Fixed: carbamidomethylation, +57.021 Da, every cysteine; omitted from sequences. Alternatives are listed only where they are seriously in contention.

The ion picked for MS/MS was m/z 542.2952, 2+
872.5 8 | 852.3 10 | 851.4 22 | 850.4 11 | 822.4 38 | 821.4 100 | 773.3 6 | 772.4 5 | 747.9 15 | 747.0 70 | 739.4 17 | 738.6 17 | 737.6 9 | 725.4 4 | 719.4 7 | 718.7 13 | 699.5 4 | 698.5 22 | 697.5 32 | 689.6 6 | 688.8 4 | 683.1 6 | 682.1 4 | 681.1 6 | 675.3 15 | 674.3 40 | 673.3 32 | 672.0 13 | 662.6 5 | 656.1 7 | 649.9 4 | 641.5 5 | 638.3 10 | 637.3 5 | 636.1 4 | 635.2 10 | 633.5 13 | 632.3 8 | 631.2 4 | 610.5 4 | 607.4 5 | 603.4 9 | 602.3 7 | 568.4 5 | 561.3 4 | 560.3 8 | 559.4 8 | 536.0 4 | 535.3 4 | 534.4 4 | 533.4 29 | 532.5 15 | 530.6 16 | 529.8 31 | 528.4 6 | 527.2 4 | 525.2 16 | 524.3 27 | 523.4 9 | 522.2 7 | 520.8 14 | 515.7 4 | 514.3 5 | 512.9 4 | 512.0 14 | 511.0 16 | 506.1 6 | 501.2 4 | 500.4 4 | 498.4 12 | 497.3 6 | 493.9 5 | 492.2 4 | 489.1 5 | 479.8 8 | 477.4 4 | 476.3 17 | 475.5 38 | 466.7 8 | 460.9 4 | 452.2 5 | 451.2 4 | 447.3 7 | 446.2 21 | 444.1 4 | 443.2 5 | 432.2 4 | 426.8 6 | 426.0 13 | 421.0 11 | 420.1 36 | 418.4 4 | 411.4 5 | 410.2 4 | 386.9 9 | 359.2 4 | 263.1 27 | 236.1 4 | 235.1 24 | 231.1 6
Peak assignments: 821.4 is y7 | 674.3 is y6 | 822.4 is y7 M+1 | 533.4 is p-H2O²⁺ | 263.1 is b2 | 235.1 is a2 | 446.2 is y4 | 675.3 is y6 M+1 | 638.3 is b5 | 559.4 is y5 | 447.3 is y4 M+1 | 410.2 is b3 | 359.2 is y3 | 725.4 is b6
Putative peptide: YVFDLSLAR - very strong
PTMs: none
Chemical formula: C51H78N12O14
Calculated monoisotopic mass: 1082.5760 Da
Matched intensity: 27%
Cleavages seen: 5 of 8
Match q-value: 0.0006
Precursor neutral mass: 1082.576 Da
Stretches of unproven order: Y1-V2, L7-R9

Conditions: Sample: Ceratopteris richardii. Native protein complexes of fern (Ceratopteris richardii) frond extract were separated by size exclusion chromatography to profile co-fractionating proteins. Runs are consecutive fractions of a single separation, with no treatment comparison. The sample: run type: fraction series; material: frond extract; extract: native extract, size exclusion chromatography. Digestion enzyme: trypsin. Recorded on Orbitrap Fusion. Fragment m/z values are accurate only to about 0.5.